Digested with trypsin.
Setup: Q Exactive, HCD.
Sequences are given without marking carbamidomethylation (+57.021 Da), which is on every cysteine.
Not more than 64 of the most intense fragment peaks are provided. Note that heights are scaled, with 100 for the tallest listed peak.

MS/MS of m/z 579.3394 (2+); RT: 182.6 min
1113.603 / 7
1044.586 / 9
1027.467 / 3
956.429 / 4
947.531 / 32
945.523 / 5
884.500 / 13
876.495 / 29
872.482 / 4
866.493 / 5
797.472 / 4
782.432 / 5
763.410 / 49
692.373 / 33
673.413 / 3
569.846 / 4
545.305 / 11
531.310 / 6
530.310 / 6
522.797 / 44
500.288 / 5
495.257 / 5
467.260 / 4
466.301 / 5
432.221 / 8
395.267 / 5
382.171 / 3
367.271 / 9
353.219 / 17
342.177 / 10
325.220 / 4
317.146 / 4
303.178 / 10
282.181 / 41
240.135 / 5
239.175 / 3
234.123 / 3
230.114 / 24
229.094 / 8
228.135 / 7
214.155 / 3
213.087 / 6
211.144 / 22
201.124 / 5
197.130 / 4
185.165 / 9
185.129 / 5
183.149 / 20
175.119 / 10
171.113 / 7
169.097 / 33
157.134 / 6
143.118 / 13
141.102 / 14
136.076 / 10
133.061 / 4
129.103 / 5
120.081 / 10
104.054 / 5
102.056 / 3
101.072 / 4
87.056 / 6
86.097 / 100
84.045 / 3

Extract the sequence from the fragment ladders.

Converting the precursor at m/z 579.3394 (2+) to neutral mass gives 1156.664 Da.

Here is the y series, read from the C-terminus and starting from water plus a proton (19.018):
y1 175.119: +156.101 = R
y 303.178: +128.059 = a gap consistent with Q, or A + G
y 432.221: +129.043 = E
y 545.305: +113.084 = L/I
y 692.373: +147.068 = F
y 763.410: +71.037 = A
y 876.495: +113.085 = L/I
y 947.531: +71.036 = A
y 1044.586: +97.055 = P
Remainder from the last y ion to MH+: 113.09 = L/I

The b series goes from the N-terminus, and its starting value is a proton (1.007):
b2 211.144: +210.137 = a gap consistent with L/I + P
b3 282.181: +71.037 = A
b4 395.267: +113.086 = L/I
b5 466.301: +71.034 = A

Partial sequence: LPALAFLE<128.059>R. Read L as L or I.

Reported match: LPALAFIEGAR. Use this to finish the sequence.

The gap of 128.059 is GA, calculated 128.059.
Its calculated mass is 1156.660 Da, and the precursor gives 1156.664.

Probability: 99%
Marked peaks:
| m/z | ion |
|---|---|
| 84.05 | immonium E-H2O |
| 86.10 | immonium L/I |
| 102.06 | immonium E |
| 120.08 | immonium F |
| 141.10 | internal-PA-CO |
| 157.13 | internal-AL-CO |
| 169.10 | internal-PA |
| 175.12 | y1 |
| 183.15 | a2 |
| 185.13 | internal-AL |
| 211.14 | b2 |
| 282.18 | b3 |
| 303.18 | y3 |
| 353.22 | internal-PALA |
| 367.27 | a4 |
| 395.27 | b4 |
| 432.22 | y4 |
| 466.30 | b5 |
| 500.29 | internal-PALAF |
| 522.80 | y10 2+ |
| 545.31 | y5 |
| 692.37 | y6 |
| 763.41 | y7 |
| 876.50 | y8 |
| 947.53 | y9 |
| 1044.59 | y10 |